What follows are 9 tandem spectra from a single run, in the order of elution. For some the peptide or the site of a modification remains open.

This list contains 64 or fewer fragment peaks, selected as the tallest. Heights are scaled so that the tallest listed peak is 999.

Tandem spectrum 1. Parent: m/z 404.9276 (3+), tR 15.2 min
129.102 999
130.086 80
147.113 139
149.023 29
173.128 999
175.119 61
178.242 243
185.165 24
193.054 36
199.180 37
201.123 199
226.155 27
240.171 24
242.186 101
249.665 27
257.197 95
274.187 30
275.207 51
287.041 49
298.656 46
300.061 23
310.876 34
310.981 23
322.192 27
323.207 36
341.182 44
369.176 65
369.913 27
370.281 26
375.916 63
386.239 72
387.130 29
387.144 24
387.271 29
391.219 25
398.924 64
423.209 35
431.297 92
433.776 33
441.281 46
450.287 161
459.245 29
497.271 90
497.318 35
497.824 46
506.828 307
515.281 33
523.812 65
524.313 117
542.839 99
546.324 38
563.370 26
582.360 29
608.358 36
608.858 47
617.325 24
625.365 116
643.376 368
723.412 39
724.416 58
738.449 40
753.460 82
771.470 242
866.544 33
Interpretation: SLLKKPDGVKK
Reliability: 0.99
Measured neutral mass: 1211.761 Da
Marked peaks:
129.102 999 y1-H2O
130.086 80 y1-NH3
147.113 139 y1
149.023 29 unassigned
173.128 999 a2
175.119 61 unassigned
178.242 243 unassigned
185.165 24 unassigned
193.054 36 unassigned
199.180 37 unassigned
201.123 199 b2
226.155 27 internal KP
240.171 24 unassigned
242.186 101 internal LK
249.665 27 unassigned
257.197 95 y2-H2O
274.187 30 unassigned
275.207 51 y2
287.041 49 unassigned
298.656 46 unassigned
300.061 23 unassigned
310.876 34 unassigned
310.981 23 unassigned
322.192 27 y6^2
323.207 36 unassigned
341.182 44 internal KPD
369.176 65 internal PDGV
369.913 27 unassigned
370.281 26 internal LKK
375.916 63 y10^3
386.239 72 y7^2
387.130 29 unassigned
387.144 24 unassigned
387.271 29 unassigned
391.219 25 unassigned
398.924 64 parent-H2O^3
423.209 35 unassigned
431.297 92 y4
433.776 33 unassigned
441.281 46 y8-H2O^2
450.287 161 y8^2
459.245 29 unassigned
497.271 90 internal PDGVK
497.318 35 unassigned
497.824 46 y9-H2O^2
506.828 307 y9^2
515.281 33 unassigned
523.812 65 unassigned
524.313 117 unassigned
542.839 99 unassigned
546.324 38 y5
563.370 26 y10^2
582.360 29 unassigned
608.358 36 unassigned
608.858 47 unassigned
617.325 24 unassigned
625.365 116 y6-H2O
643.376 368 y6
723.412 39 unassigned
724.416 58 unassigned
738.449 40 unassigned
753.460 82 y7-H2O
771.470 242 y7
866.544 33 unassigned

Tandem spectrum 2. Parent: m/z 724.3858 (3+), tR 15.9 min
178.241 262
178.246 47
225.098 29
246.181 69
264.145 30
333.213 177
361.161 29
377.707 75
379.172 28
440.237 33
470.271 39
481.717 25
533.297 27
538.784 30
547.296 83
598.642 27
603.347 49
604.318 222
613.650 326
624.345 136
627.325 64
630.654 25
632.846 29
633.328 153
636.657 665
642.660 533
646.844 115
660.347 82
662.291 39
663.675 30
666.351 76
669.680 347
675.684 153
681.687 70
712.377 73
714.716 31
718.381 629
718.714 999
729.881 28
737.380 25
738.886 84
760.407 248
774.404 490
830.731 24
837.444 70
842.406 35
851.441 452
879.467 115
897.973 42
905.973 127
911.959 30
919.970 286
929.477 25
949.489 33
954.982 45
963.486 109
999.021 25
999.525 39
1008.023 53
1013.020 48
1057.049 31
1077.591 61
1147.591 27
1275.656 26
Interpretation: RGQQQRPLEAQPSAPGHSVK
Reliability: 0.99
From protein: Myocardin-related transcription factor B (MRTFB, Q9ULH7)
Protein positions: 596-615
Measured neutral mass: 2170.136 Da
Marked peaks:
178.241 262 unassigned
178.246 47 unassigned
225.098 29 internal HS
246.181 69 y2
264.145 30 unassigned
333.213 177 y3
361.161 29 unassigned
377.707 75 b6^2
379.172 28 internal PGHS
440.237 33 y9^2
470.271 39 y4
481.717 25 unassigned
533.297 27 unassigned
538.784 30 b9-NH3^2
547.296 83 b9^2
598.642 27 unassigned
603.347 49 unassigned
604.318 222 unassigned
613.650 326 unassigned
624.345 136 y6
627.325 64 unassigned
630.654 25 unassigned
632.846 29 unassigned
633.328 153 unassigned
636.657 665 unassigned
642.660 533 unassigned
646.844 115 b11^2
660.347 82 unassigned
662.291 39 unassigned
663.675 30 unassigned
666.351 76 unassigned
669.680 347 unassigned
675.684 153 unassigned
681.687 70 unassigned
712.377 73 unassigned
714.716 31 unassigned
718.381 629 parent-H2O^3
718.714 999 parent-NH3^3
729.881 28 b13-H2O^2
737.380 25 b6-NH3
738.886 84 b13^2
760.407 248 unassigned
774.404 490 b14^2
830.731 24 unassigned
837.444 70 unassigned
842.406 35 unassigned
851.441 452 b16^2
879.467 115 y9
897.973 42 unassigned
905.973 127 unassigned
911.959 30 unassigned
919.970 286 b17^2
929.477 25 unassigned
949.489 33 unassigned
954.982 45 b18-NH3^2
963.486 109 b18^2
999.021 25 y19-H2O^2
999.525 39 y19-H2O^2 13C
1008.023 53 y19^2
1013.020 48 b19^2
1057.049 31 unassigned
1077.591 61 unassigned
1147.591 27 b10-NH3
1275.656 26 b11-NH3

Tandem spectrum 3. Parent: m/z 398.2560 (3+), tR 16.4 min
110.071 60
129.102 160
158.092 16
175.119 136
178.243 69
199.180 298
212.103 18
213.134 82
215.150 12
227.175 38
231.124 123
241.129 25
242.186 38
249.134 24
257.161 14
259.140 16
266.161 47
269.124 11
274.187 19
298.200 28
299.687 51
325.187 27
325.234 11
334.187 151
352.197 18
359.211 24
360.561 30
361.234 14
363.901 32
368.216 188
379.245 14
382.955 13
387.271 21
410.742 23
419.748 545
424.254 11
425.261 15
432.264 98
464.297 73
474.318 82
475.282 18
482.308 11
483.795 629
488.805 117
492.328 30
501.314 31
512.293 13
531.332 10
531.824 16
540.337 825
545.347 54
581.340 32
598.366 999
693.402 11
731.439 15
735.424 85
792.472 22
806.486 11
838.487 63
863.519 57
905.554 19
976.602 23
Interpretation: unidentified
Measured neutral mass: 1191.746 Da

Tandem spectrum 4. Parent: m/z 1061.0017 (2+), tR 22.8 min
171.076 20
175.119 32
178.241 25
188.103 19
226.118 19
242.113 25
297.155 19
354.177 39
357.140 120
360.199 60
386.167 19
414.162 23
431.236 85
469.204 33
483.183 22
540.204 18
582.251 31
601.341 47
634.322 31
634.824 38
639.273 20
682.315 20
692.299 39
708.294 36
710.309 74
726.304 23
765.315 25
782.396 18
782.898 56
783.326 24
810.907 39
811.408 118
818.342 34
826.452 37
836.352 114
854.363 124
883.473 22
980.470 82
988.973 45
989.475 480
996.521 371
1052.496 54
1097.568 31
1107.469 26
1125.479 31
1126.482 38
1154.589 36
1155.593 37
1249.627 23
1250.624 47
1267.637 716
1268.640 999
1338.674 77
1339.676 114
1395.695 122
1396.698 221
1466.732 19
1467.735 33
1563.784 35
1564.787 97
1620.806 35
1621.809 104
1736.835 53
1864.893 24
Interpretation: GGEAEGGRPGDSTLEERTFR
Reliability: 0.60
Lower-ranked matches: anything else [0.40]
Measured neutral mass: 2119.989 Da
Marked peaks:
171.076 20 unassigned
175.119 32 y1
178.241 25 unassigned
188.103 19 unassigned
226.118 19 unassigned
242.113 25 unassigned
297.155 19 unassigned
354.177 39 unassigned
357.140 120 unassigned
360.199 60 unassigned
386.167 19 unassigned
414.162 23 unassigned
431.236 85 unassigned
469.204 33 unassigned
483.183 22 b6-H2O
540.204 18 b7-H2O
582.251 31 unassigned
601.341 47 unassigned
634.322 31 unassigned
634.824 38 unassigned
639.273 20 unassigned
682.315 20 unassigned
692.299 39 unassigned
708.294 36 unassigned
710.309 74 unassigned
726.304 23 unassigned
765.315 25 unassigned
782.396 18 y13^2
782.898 56 unassigned
783.326 24 unassigned
810.907 39 y14^2
811.408 118 unassigned
818.342 34 unassigned
826.452 37 unassigned
836.352 114 unassigned
854.363 124 unassigned
883.473 22 unassigned
980.470 82 unassigned
988.973 45 unassigned
989.475 480 unassigned
996.521 371 unassigned
1052.496 54 parent-NH3^2
1097.568 31 unassigned
1107.469 26 unassigned
1125.479 31 unassigned
1126.482 38 unassigned
1154.589 36 unassigned
1155.593 37 unassigned
1249.627 23 unassigned
1250.624 47 unassigned
1267.637 716 unassigned
1268.640 999 unassigned
1338.674 77 unassigned
1339.676 114 unassigned
1395.695 122 unassigned
1396.698 221 unassigned
1466.732 19 unassigned
1467.735 33 unassigned
1563.784 35 y13
1564.787 97 unassigned
1620.806 35 y14
1621.809 104 unassigned
1736.835 53 unassigned
1864.893 24 unassigned

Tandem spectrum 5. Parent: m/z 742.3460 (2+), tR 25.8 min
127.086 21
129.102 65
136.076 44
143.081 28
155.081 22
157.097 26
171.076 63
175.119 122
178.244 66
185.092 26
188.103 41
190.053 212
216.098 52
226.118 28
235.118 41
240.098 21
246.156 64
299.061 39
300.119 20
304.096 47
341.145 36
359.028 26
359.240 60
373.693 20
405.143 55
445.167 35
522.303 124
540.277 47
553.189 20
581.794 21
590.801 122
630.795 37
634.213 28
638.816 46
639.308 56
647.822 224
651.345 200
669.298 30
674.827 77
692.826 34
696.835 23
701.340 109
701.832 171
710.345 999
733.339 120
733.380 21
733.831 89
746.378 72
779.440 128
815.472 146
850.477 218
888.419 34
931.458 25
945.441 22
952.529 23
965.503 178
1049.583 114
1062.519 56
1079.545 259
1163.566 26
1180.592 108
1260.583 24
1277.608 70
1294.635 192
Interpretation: [+42.0106]-M[+15.9949]NTNDAKEYLAR
Reliability: 0.99
From protein: Adenylate kinase isoenzyme 5 (AK5, Q9Y6K8)
Protein positions: 1-12
Measured neutral mass: 1482.677 Da
Marked peaks:
127.086 21 unassigned
129.102 65 unassigned
136.076 44 Imm-Y
143.081 28 unassigned
155.081 22 unassigned
157.097 26 unassigned
171.076 63 unassigned
175.119 122 y1
178.244 66 unassigned
185.092 26 unassigned
188.103 41 internal NT-CO
190.053 212 b1
216.098 52 internal NT
226.118 28 unassigned
235.118 41 unassigned
240.098 21 b2-CH4SO
246.156 64 y2
299.061 39 unassigned
300.119 20 unassigned
304.096 47 b2
341.145 36 b3-CH4SO
359.028 26 unassigned
359.240 60 y3
373.693 20 unassigned
405.143 55 b3
445.167 35 internal NTND
522.303 124 y4
540.277 47 y9^2
553.189 20 unassigned
581.794 21 y10-H2O^2
590.801 122 y10^2
630.795 37 unassigned
634.213 28 b5
638.816 46 y11-H2O^2
639.308 56 y11-NH3^2
647.822 224 y11^2
651.345 200 y5
669.298 30 unassigned
674.827 77 unassigned
692.826 34 unassigned
696.835 23 unassigned
701.340 109 unassigned
701.832 171 unassigned
710.345 999 parent-CH4SO^2
733.339 120 parent-H2O^2
733.380 21 unassigned
733.831 89 parent-NH3^2
746.378 72 unassigned
779.440 128 y6
815.472 146 unassigned
850.477 218 y7
888.419 34 unassigned
931.458 25 unassigned
945.441 22 unassigned
952.529 23 unassigned
965.503 178 y8
1049.583 114 unassigned
1062.519 56 y9-NH3
1079.545 259 y9
1163.566 26 y10-NH3
1180.592 108 y10
1260.583 24 unassigned
1277.608 70 y11-NH3
1294.635 192 y11

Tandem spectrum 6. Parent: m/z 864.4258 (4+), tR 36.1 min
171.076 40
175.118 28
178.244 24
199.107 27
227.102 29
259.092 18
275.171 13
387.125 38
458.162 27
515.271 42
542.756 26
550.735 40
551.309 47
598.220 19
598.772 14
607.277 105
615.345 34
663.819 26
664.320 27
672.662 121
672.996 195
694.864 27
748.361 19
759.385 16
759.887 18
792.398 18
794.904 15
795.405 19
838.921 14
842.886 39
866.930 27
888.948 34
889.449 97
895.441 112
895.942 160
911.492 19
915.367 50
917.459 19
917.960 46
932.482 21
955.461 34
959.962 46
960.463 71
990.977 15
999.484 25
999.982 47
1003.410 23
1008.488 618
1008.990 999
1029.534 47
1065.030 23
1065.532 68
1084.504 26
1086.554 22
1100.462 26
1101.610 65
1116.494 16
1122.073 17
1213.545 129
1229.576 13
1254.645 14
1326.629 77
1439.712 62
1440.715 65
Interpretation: LPHNATTGYEELLPEGGSAEATDGSGTLQGGLRR
Reliability: 0.90
From protein: Protein bassoon (BSN, Q9UPA5)
Protein positions: 897-930
Measured neutral mass: 3453.674 Da
Marked peaks:
171.076 40 unassigned
175.118 28 y1
178.244 24 unassigned
199.107 27 internal PE-CO
227.102 29 internal PE
259.092 18 internal EE
275.171 13 unassigned
387.125 38 unassigned
458.162 27 unassigned
515.271 42 b5-H2O
542.756 26 b10^2
550.735 40 unassigned
551.309 47 y11^2
598.220 19 unassigned
598.772 14 unassigned
607.277 105 b11^2
615.345 34 unassigned
663.819 26 b12^2
664.320 27 b12^2 13C
672.662 121 y21^3
672.996 195 y21^3 13C
694.864 27 y14^2
748.361 19 unassigned
759.385 16 y15^2
759.887 18 b14-H2O^2
792.398 18 b8
794.904 15 y16^2
795.405 19 y16^2 13C
838.921 14 unassigned
842.886 39 unassigned
866.930 27 y18^2
888.948 34 unassigned
889.449 97 unassigned
895.441 112 y19^2
895.942 160 y19^2 13C
911.492 19 unassigned
915.367 50 unassigned
917.459 19 unassigned
917.960 46 unassigned
932.482 21 unassigned
955.461 34 b9
959.962 46 y20^2
960.463 71 b19-H2O^2
990.977 15 unassigned
999.484 25 y21-H2O^2
999.982 47 y21-NH3^2
1003.410 23 unassigned
1008.488 618 y21^2
1008.990 999 y21^2 13C
1029.534 47 unassigned
1065.030 23 y22^2
1065.532 68 unassigned
1084.504 26 b10
1086.554 22 unassigned
1100.462 26 unassigned
1101.610 65 y11
1116.494 16 unassigned
1122.073 17 unassigned
1213.545 129 b11
1229.576 13 unassigned
1254.645 14 unassigned
1326.629 77 b12
1439.712 62 b13
1440.715 65 b13 13C

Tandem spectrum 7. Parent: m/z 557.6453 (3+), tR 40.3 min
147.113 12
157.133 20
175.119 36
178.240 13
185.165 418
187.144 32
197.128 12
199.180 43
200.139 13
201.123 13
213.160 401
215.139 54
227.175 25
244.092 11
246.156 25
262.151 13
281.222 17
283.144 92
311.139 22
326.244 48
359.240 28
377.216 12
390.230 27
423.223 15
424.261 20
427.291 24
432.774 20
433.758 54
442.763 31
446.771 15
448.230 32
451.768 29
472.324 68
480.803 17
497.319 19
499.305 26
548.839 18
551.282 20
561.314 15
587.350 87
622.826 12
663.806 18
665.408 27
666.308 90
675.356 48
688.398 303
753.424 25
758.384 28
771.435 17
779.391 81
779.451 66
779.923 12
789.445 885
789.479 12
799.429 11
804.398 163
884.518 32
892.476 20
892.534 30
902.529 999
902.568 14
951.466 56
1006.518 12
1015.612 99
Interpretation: INRIPANLLDQFEK
Reliability: 0.70
Lower-ranked matches: INRLPANLLDQFEK [0.20]
Measured neutral mass: 1669.914 Da
Marked peaks for the leading candidate:
147.113 12 y1
157.133 20 unassigned
175.119 36 unassigned
178.240 13 unassigned
185.165 418 unassigned
187.144 32 unassigned
197.128 12 unassigned
199.180 43 unassigned
200.139 13 a2
201.123 13 unassigned
213.160 401 unassigned
215.139 54 unassigned
227.175 25 unassigned
244.092 11 unassigned
246.156 25 unassigned
262.151 13 unassigned
281.222 17 unassigned
283.144 92 unassigned
311.139 22 unassigned
326.244 48 unassigned
359.240 28 unassigned
377.216 12 unassigned
390.230 27 b7^2
423.223 15 y3
424.261 20 unassigned
427.291 24 unassigned
432.774 20 unassigned
433.758 54 unassigned
442.763 31 unassigned
446.771 15 b8^2
448.230 32 unassigned
451.768 29 unassigned
472.324 68 unassigned
480.803 17 unassigned
497.319 19 b4
499.305 26 unassigned
548.839 18 unassigned
551.282 20 y4
561.314 15 unassigned
587.350 87 unassigned
622.826 12 unassigned
663.806 18 unassigned
665.408 27 b6
666.308 90 y5
675.356 48 unassigned
688.398 303 unassigned
753.424 25 unassigned
758.384 28 unassigned
771.435 17 unassigned
779.391 81 y6
779.451 66 b7
779.923 12 unassigned
789.445 885 unassigned
789.479 12 unassigned
799.429 11 unassigned
804.398 163 unassigned
884.518 32 unassigned
892.476 20 y7
892.534 30 b8
902.529 999 unassigned
902.568 14 unassigned
951.466 56 unassigned
1006.518 12 y8
1015.612 99 unassigned
Further peaks fit a co-eluting peptide: VLITTDLLAR, charge 2, m/z 557.84; its peaks: y1 175.119, b2 213.160, y2 246.156, b3 326.244, y3 359.240, b4 427.291, y4 472.324, y5 587.350, y6 688.398, y7 789.445, y8 902.529, y9 1015.612

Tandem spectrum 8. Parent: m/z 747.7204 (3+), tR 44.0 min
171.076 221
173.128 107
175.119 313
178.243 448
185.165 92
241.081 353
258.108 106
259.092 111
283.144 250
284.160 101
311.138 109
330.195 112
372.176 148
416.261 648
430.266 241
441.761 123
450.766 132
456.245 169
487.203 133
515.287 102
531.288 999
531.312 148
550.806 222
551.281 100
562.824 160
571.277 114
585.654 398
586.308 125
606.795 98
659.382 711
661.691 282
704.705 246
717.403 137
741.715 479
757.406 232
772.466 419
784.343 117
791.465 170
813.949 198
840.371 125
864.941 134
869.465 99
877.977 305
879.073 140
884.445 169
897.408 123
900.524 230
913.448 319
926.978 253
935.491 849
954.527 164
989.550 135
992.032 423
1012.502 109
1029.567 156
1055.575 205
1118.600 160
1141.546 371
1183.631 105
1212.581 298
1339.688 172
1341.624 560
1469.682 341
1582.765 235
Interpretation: LEQQVDELEGALEQERKAR
Reliability: 0.60
Lower-ranked matches: anything else [0.40]
Measured neutral mass: 2240.139 Da
Marked peaks:
171.076 221 unassigned
173.128 107 unassigned
175.119 313 y1
178.243 448 unassigned
185.165 92 unassigned
241.081 353 unassigned
258.108 106 internal EGA
259.092 111 unassigned
283.144 250 unassigned
284.160 101 unassigned
311.138 109 unassigned
330.195 112 y5^2
372.176 148 unassigned
416.261 648 unassigned
430.266 241 unassigned
441.761 123 unassigned
450.766 132 unassigned
456.245 169 unassigned
487.203 133 unassigned
515.287 102 y8^2
531.288 999 unassigned
531.312 148 unassigned
550.806 222 y9^2
551.281 100 unassigned
562.824 160 unassigned
571.277 114 unassigned
585.654 398 unassigned
586.308 125 unassigned
606.795 98 unassigned
659.382 711 y5
661.691 282 unassigned
704.705 246 unassigned
717.403 137 unassigned
741.715 479 parent-H2O^3
757.406 232 unassigned
772.466 419 unassigned
784.343 117 unassigned
791.465 170 unassigned
813.949 198 unassigned
840.371 125 unassigned
864.941 134 unassigned
869.465 99 unassigned
877.977 305 unassigned
879.073 140 unassigned
884.445 169 unassigned
897.408 123 unassigned
900.524 230 unassigned
913.448 319 unassigned
926.978 253 y16-H2O^2
935.491 849 unassigned
954.527 164 unassigned
989.550 135 unassigned
992.032 423 unassigned
1012.502 109 unassigned
1029.567 156 y8
1055.575 205 unassigned
1118.600 160 unassigned
1141.546 371 b10
1183.631 105 unassigned
1212.581 298 b11
1339.688 172 unassigned
1341.624 560 unassigned
1469.682 341 unassigned
1582.765 235 b14

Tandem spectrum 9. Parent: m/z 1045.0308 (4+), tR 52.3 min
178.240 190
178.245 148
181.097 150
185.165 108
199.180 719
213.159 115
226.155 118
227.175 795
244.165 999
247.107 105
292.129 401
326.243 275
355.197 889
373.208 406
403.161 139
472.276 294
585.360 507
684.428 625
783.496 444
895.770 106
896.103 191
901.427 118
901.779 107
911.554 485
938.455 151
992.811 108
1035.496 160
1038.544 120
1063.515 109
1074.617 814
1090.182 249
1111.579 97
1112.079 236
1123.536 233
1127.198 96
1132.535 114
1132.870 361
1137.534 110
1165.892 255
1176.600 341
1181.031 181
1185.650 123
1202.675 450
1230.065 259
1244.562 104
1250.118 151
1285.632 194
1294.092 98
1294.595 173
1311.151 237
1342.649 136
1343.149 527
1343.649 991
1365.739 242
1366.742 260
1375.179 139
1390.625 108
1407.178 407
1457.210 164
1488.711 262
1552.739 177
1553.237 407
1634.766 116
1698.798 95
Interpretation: ILVLDDTNHERERLEQLFEM[+15.9949]ADQYQYQVVLVEPK
Reliability: 0.90
From protein: 2',3'-cyclic-nucleotide 3'-phosphodiesterase (CNP, P09543)
Protein positions: 118-151
Measured neutral mass: 4176.094 Da
Marked peaks:
178.240 190 unassigned
178.245 148 unassigned
181.097 150 unassigned
185.165 108 internal LV-CO
199.180 719 a2
213.159 115 internal LV
226.155 118 y2-H2O
227.175 795 b2
244.165 999 y2
247.107 105 unassigned
292.129 401 internal QY
326.243 275 b3
355.197 889 y3-H2O
373.208 406 y3
403.161 139 unassigned
472.276 294 y4
585.360 507 y5
684.428 625 y6
783.496 444 y7
895.770 106 unassigned
896.103 191 unassigned
901.427 118 unassigned
901.779 107 unassigned
911.554 485 y8
938.455 151 unassigned
992.811 108 unassigned
1035.496 160 unassigned
1038.544 120 unassigned
1063.515 109 unassigned
1074.617 814 y9
1090.182 249 unassigned
1111.579 97 b18^2
1112.079 236 b18^2 13C
1123.536 233 unassigned
1127.198 96 unassigned
1132.535 114 unassigned
1132.870 361 unassigned
1137.534 110 unassigned
1165.892 255 unassigned
1176.600 341 unassigned
1181.031 181 unassigned
1185.650 123 y10-NH3
1202.675 450 y10
1230.065 259 unassigned
1244.562 104 unassigned
1250.118 151 unassigned
1285.632 194 unassigned
1294.092 98 unassigned
1294.595 173 unassigned
1311.151 237 unassigned
1342.649 136 b22^2
1343.149 527 unassigned
1343.649 991 unassigned
1365.739 242 y11
1366.742 260 y11 13C
1375.179 139 unassigned
1390.625 108 unassigned
1407.178 407 unassigned
1457.210 164 unassigned
1488.711 262 unassigned
1552.739 177 unassigned
1553.237 407 unassigned
1634.766 116 unassigned
1698.798 95 unassigned

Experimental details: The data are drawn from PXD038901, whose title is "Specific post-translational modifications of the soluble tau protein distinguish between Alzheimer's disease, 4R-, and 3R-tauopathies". The origin of the sample is Homo sapiens. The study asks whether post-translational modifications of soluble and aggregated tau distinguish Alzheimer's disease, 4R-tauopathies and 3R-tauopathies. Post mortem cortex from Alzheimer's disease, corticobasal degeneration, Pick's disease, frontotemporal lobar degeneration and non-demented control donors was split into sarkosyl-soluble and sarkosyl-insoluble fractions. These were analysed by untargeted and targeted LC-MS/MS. Conditions of this sample: material: post mortem brain cortex. Proteolysis: trypsin. How were the spectra acquired? On Orbitrap Fusion Lumos, using HCD.